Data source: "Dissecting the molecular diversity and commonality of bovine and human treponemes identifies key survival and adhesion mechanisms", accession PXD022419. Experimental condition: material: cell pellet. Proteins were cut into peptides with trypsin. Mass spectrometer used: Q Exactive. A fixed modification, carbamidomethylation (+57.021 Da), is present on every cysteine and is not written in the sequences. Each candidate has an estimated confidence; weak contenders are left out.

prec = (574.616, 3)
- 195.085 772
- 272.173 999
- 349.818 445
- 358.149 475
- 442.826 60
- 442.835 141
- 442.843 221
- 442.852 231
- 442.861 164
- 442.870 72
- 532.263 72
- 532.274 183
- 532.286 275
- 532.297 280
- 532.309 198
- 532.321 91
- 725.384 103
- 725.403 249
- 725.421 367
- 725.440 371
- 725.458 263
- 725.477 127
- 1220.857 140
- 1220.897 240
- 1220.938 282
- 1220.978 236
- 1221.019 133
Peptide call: GHYSGGTSSVGTVIM(+15.99)PR 90%
Modified residues: oxidation on M15 | Elemental formula: C72H116N22O25S | Share of listed intensity explained: 35% | Observed mass: 1720.826 Da | Order not shown by the fragments: G1-H2, S4-V13, I14-M15, P16-R17
Peak assignments:
195.085 → b2+
272.173 → y2+
358.149 → b3+
532.286 → y4+